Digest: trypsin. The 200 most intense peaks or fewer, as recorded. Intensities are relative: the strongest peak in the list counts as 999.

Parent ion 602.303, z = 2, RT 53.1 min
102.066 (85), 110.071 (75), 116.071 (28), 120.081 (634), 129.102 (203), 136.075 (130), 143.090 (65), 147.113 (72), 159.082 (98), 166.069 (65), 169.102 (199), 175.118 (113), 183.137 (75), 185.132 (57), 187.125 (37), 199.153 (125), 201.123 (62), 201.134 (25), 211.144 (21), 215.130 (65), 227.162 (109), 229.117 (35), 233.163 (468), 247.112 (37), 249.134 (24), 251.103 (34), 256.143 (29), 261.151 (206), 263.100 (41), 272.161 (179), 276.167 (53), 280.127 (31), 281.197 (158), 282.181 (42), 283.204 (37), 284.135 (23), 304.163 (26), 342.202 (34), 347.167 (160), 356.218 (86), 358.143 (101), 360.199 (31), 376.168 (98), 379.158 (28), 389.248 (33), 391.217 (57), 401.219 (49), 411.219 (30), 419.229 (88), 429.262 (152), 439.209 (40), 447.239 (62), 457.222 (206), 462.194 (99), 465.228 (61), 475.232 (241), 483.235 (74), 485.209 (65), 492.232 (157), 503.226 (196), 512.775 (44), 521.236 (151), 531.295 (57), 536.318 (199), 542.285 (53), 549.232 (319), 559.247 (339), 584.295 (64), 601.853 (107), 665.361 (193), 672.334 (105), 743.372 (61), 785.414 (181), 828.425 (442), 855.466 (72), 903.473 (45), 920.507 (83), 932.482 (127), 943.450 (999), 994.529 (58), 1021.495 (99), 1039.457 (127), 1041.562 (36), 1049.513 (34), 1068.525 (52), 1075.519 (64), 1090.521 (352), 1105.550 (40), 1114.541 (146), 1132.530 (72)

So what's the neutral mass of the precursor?
The value is 1202.591 Da, the product of (m/z − 1.00728) and 2.

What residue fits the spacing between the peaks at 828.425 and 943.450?
The separation is 115.025, consistent with aspartate (D) at residue mass 115.027.

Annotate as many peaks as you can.
m/z 175.118: y1 +R
m/z 276.167: y2 +T
m/z 389.248: y3 +L
m/z 536.318: y4 +F
m/z 665.361: y5 +E
m/z 828.425: y6 +Y
m/z 943.450: y7 +D
m/z 1090.521: y8 +F
m/z 521.236: b4-H2O
m/z 233.163: a2
m/z 120.081: immonium F
m/z 136.075: immonium Y

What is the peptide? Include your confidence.
1) LFDYEFLTR, probability 99%

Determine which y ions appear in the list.
y1, y2, y3, y4, y5, y6, y7 and y8.

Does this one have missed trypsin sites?
No.

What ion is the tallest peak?
It is y7 at m/z 943.450: the last 7 residues (DYEFLTR), charge 1+.